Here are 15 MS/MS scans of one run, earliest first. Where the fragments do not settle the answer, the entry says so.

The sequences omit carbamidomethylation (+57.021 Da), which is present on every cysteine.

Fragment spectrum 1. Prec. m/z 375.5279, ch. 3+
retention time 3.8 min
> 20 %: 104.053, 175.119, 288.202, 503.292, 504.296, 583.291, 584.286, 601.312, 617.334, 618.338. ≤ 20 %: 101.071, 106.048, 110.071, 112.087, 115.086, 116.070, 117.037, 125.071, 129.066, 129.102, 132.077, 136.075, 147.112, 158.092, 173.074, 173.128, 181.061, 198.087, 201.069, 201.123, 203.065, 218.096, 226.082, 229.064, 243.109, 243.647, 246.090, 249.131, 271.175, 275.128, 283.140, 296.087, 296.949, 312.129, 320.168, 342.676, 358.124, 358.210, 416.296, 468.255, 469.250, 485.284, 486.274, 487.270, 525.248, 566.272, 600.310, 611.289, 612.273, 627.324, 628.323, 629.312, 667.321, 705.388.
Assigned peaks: none made
Peptide call: none found

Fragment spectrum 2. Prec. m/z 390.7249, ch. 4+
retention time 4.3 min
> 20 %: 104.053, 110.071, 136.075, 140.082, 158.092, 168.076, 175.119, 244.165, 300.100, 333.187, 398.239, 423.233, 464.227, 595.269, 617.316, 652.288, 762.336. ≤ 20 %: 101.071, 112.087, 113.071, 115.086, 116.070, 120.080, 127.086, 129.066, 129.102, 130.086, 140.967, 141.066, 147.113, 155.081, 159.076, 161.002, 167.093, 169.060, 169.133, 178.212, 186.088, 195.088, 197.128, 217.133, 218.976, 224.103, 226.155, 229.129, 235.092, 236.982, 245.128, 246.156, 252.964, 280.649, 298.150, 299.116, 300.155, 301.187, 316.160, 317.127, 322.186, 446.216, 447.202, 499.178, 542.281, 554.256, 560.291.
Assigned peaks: none made
Peptide call: no peptide assigned

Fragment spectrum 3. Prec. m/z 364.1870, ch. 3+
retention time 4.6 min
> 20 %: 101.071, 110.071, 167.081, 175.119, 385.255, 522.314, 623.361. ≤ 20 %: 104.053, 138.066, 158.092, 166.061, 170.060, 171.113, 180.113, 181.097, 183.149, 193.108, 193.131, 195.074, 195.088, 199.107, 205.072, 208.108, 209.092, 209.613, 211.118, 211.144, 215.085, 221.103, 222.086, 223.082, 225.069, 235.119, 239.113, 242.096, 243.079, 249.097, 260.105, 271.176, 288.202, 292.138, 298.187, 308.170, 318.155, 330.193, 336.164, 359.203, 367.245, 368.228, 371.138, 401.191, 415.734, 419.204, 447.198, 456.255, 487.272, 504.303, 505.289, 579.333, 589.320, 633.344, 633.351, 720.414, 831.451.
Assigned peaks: none made
Peptide call: unidentified

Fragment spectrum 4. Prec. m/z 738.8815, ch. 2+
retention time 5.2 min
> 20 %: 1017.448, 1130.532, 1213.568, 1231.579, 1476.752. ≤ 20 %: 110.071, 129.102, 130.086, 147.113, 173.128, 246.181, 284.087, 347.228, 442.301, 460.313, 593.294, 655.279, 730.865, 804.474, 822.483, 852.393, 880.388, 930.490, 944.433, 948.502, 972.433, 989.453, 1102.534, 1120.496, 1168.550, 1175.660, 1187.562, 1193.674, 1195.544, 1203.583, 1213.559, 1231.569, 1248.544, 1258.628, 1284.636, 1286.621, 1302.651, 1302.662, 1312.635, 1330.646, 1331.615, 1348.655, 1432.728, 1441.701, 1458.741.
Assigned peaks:
129.10	y1-H2O
130.09	y1-NH3
147.11	y1
246.18	y2
347.23	y3
1102.53	y9-H2O
1130.53	b9
1203.58	a10
1213.57	b10-H2O
1231.58	b10
1302.65	a11
1312.64	b11-H2O
1330.65	b11
1476.75	precursor
Peptide call: VKEEVWEETTVK (0.25) or TGRQVNCQMRVK (0.10)

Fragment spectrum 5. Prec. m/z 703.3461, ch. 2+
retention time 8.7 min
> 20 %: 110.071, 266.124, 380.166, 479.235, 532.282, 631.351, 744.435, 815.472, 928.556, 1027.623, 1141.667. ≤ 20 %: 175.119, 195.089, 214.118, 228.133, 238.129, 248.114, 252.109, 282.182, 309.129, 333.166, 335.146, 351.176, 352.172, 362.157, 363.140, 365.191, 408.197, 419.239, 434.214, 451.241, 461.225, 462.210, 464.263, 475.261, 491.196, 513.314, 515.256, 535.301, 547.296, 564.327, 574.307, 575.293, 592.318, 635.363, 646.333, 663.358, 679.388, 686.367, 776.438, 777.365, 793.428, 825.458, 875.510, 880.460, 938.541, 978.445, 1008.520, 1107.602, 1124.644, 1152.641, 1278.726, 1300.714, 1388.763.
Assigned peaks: none made
Peptide call: unknown

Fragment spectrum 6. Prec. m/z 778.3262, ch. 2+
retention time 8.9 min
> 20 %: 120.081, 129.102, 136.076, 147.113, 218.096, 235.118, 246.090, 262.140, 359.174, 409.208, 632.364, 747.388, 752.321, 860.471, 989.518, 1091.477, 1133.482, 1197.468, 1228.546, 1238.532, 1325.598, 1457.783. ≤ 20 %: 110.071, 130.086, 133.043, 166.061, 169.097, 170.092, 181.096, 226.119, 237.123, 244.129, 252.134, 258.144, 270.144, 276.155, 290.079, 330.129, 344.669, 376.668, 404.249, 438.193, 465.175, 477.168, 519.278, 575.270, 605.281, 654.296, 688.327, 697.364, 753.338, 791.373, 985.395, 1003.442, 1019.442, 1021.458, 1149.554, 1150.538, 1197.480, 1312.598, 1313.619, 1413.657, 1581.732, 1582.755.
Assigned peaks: none made
Peptide call: unknown

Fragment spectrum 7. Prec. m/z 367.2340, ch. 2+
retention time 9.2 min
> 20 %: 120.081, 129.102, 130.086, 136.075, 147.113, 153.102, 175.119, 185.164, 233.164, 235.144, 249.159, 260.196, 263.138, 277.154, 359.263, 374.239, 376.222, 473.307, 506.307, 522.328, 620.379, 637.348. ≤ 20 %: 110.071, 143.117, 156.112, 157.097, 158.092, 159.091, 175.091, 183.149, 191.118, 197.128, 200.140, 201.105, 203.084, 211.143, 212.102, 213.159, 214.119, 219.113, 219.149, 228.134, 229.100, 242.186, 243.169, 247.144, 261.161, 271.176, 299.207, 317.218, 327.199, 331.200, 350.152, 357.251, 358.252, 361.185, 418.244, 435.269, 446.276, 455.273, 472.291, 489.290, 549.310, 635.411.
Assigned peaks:
120.08	immonium F
129.10	y1-H2O
130.09	y1-NH3
147.11	y1
214.12	VGG internal
228.13	GGI internal
233.16	a2
242.19	y2-H2O
243.17	y2-NH3
260.20	y2
261.16	b2
299.21	y3-H2O
317.22	y3
361.19	FVGG internal
374.24	y4
473.31	y5
620.38	y6
Peptide call: IFVGGIK (0.40) or LFVGGIK (0.25) or LFVGGLK (0.25)

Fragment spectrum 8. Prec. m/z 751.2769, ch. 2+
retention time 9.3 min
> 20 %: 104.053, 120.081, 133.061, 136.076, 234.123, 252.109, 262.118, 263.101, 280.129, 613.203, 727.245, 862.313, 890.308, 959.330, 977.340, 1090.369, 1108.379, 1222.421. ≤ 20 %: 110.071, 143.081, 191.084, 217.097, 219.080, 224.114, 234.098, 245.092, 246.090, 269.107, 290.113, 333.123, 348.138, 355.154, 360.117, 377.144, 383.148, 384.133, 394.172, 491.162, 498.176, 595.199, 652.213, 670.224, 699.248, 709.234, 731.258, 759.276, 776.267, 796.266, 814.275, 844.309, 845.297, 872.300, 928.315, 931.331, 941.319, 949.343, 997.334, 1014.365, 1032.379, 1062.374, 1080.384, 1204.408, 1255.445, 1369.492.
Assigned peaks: none made
Peptide call: unassigned

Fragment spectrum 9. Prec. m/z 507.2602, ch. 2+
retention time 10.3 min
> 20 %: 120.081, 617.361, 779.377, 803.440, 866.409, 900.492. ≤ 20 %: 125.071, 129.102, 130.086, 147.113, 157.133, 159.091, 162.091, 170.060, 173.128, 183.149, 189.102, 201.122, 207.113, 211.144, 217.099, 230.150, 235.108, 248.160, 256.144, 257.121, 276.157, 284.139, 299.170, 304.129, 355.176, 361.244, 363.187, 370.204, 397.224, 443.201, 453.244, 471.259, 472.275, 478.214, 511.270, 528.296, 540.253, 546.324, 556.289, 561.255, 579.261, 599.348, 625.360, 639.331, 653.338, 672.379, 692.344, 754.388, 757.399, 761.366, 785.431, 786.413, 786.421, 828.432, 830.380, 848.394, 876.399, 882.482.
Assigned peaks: none made
Peptide call: not identified

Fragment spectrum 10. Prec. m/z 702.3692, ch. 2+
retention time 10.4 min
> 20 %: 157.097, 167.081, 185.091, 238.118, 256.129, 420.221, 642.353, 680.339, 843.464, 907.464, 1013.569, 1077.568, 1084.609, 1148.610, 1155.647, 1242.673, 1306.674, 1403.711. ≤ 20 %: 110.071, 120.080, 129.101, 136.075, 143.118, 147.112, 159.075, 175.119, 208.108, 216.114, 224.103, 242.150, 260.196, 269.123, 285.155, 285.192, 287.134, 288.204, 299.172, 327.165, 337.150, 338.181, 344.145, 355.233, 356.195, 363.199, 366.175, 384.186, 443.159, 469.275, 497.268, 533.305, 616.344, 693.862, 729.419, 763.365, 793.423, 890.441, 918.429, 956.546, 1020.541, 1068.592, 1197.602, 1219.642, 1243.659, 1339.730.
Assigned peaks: none made
Peptide call: unknown

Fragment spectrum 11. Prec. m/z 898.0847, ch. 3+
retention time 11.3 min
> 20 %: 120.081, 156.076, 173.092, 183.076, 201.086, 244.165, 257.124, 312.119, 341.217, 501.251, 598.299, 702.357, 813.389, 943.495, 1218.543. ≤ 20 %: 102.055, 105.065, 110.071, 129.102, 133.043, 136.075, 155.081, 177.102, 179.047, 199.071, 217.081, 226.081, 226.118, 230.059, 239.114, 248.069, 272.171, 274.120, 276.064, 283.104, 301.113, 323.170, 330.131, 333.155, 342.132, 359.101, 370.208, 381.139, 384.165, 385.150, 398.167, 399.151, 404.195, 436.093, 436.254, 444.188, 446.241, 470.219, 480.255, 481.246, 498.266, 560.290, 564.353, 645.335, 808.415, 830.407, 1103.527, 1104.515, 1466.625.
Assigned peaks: none made
Peptide call: unassigned

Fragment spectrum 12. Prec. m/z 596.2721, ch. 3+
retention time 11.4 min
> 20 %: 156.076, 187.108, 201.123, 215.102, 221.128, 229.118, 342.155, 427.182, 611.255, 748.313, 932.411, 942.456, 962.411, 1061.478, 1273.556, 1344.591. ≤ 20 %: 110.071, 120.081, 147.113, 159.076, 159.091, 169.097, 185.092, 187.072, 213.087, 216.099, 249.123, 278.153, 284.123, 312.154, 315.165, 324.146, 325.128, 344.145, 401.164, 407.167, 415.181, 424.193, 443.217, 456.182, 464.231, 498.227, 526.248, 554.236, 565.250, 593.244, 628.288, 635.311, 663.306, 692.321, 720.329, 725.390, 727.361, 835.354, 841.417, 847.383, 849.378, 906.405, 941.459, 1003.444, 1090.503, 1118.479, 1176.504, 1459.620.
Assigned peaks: none made
Peptide call: no peptide assigned

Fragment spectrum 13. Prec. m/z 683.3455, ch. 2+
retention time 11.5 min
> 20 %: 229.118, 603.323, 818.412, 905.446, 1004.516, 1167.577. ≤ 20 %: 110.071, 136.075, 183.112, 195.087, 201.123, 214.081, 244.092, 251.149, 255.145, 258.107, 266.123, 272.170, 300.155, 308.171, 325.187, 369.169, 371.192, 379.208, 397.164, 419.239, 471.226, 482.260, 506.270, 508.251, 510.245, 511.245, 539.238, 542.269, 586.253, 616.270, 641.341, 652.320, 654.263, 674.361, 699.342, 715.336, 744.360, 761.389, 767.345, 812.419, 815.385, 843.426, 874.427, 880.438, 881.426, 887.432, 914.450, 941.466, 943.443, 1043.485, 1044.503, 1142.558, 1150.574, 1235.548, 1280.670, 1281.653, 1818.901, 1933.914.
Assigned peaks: none made
Peptide call: unassigned

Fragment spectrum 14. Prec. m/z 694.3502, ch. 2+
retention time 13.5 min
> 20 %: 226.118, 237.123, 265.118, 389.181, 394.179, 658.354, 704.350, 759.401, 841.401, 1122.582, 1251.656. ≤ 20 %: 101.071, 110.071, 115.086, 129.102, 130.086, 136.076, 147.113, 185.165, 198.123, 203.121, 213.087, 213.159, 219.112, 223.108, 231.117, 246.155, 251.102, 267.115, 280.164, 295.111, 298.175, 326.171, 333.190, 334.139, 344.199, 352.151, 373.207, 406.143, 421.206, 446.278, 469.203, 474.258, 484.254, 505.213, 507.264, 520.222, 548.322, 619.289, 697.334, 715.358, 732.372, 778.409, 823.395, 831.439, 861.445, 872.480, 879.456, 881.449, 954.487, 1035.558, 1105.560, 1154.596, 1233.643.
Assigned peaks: none made
Peptide call: unassigned

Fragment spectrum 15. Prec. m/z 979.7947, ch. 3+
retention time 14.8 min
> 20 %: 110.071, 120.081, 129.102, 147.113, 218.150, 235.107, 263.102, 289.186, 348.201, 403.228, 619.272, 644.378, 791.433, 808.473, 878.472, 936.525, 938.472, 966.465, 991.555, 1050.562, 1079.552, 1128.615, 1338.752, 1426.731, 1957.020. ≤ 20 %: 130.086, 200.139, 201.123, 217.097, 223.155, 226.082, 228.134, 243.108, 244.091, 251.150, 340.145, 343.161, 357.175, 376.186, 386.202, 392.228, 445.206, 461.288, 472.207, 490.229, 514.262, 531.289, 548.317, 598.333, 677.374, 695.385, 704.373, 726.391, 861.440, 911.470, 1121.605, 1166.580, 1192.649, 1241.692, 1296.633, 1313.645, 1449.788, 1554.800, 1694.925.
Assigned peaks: none made
Peptide call: unassigned

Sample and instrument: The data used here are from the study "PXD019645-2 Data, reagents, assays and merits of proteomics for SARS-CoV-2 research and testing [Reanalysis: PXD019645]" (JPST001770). Peptides were generated by digestion with trypsin. The experiment used Orbitrap Fusion Lumos as its mass spectrometer.